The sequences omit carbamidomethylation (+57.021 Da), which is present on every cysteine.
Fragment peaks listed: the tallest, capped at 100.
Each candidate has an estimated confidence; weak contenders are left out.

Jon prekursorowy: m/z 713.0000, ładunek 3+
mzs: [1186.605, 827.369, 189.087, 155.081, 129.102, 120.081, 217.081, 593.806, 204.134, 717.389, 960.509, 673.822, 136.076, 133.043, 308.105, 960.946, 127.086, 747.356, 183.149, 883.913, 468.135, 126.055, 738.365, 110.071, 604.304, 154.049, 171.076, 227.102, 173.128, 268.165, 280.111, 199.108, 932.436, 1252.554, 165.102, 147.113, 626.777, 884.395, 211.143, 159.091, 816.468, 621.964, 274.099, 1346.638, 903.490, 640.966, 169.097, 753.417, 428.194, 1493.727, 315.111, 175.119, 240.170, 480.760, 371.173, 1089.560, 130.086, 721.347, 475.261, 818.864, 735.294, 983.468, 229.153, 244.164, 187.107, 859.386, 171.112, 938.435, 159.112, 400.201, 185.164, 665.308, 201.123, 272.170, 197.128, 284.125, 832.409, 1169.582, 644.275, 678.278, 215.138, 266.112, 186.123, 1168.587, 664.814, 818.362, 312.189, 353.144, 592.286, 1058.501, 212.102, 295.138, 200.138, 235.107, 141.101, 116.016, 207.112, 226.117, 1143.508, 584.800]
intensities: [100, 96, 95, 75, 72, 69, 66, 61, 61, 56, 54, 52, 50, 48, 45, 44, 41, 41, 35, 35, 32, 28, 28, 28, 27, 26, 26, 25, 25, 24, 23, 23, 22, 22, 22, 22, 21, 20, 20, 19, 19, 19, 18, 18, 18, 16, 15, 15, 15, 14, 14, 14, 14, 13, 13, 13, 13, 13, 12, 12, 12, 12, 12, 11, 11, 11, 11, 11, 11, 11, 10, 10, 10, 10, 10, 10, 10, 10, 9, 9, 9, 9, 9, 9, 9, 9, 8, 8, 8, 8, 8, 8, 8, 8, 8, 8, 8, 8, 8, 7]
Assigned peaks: y_1 = 147.113 | y_2 = 204.134 | y_4 = 475.261 | y_5 = 604.304 | y_6 = 717.389 | y_8 = 903.490 | y_9 = 960.509 | y_9(2+) = 480.760 | y_10 = 1089.560 | y_11 = 1186.605 | y_11(2+) = 593.806 | y_12 = 1346.638 | y_12(2+) = 673.822 | y_13(2+) = 747.356 | y_14(2+) = 827.369 | y_15(2+) = 883.913 | y_16(2+) = 932.436 | y_16(3+) = 621.964 | y_17(2+) = 960.946 | y_17(3+) = 640.966 | b_2 = 217.081 | b_6 = 644.275 | y_1-H2O = 129.102 | y_1-NH3 = 130.086 | y_2-H2O = 186.123 | y_2-NH3 = 187.107 | y_11-H2O = 1168.587 | y_11-NH3 = 1169.582 | y_11-H2O(2+) = 584.800 | y_12-H2O(2+) = 664.814 | y_12-NH3(2+) = 665.308 | y_14-H2O(2+) = 818.362 | y_14-NH3(2+) = 818.864 | b_4-H2O = 353.144 | a_2 = 189.087 | int. GP-CO = 127.086 | int. GP = 155.081 | int. PL-CO = 183.149 | int. PE-CO = 199.108 | int. PL = 211.143 | int. PE = 227.102 | int. EGP-H2O = 266.112 | int. GPL = 268.165 | int. CF-CO = 280.111 | int. EGP = 284.125 | int. CF = 308.105 | int. PLC = 371.173 | int. GPLC = 428.194 | int. CFC = 468.135 | int. PLCFC = 678.278 | imm(F) = 120.081 | imm(C(cam)) = 133.043
Peptide matches:
  SEGPLCFCPEGSVLERDGK, probability 90%
Mods: only the fixed ones
Precursor mass error: +7.8 ppm
Protein: Pro-epidermal growth factor (EGF, P01133)
Position in protein: 416-434
Organism: Homo sapiens
Order not shown by the fragments: S1-E2, S12-V13, R16-D17

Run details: The sample under study is from Homo sapiens. The study characterises the normal human urinary proteome and endogenous peptidome as a reference for biomarker discovery. Urine from six healthy individuals was separated by ultrafiltration into a protein fraction and an endogenous peptide fraction, which were each fractionated and analysed by LC-MS/MS in duplicate injections. Precursor fragmentation: HCD.